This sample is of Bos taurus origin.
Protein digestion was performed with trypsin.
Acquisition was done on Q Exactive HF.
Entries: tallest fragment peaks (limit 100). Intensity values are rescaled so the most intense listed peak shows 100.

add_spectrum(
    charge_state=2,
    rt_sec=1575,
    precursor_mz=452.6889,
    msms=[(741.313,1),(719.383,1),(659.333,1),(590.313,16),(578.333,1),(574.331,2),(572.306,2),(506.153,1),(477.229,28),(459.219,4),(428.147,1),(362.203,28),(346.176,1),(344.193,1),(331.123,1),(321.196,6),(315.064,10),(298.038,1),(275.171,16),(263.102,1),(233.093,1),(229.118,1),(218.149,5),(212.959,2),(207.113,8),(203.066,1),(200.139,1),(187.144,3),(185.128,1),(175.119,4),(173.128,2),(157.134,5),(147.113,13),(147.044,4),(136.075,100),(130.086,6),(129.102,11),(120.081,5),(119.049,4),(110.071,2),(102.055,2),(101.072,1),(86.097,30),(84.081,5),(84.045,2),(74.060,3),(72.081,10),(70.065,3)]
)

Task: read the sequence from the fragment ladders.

The precursor, m/z 452.6889 with charge state 2+, has neutral mass 903.363 Da.

Beginning at water plus a proton (19.018), read the y ions from the C-terminus:
y1 147.113: +128.095 = K
y2 218.149: +71.036 = A
y3 275.171: +57.022 = G
y4 362.203: +87.032 = S
y5 477.229: +115.026 = D
y6 590.313: +113.084 = L/I
y7 741.313: +151.000 = C(+47.98)
From: last y ion; to: whole peptide (MH+); difference: 163.06 = Y

b-ion ladder, read starting at the N-terminus, from a single proton (1.007):
b ion 315.064: +314.057 = an unread stretch
b ion 428.147: +113.083 = L/I

It matches YC[Trioxidation]LDSGAK, which is 903.364 Da by calculation. These steps cannot tell L from I.

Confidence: fairly confident
Ion assignments: 84.081: immonium K-17; 86.097: immonium L/I; 129.102: y(1)-18; 130.086: y(1)-17; 136.075: immonium Y; 147.113: y(1); 200.139: y(2)-18; 203.066: internal DS; 218.149: y(2); 229.118: internal LD; 275.171: y(3); 315.064: b(2); 331.123: internal DSGA; 344.193: y(4)-18; 362.203: y(4); 428.147: b(3); 459.219: y(5)-18; 477.229: y(5); 572.306: y(6)-18; 590.313: y(6); 741.313: y(7)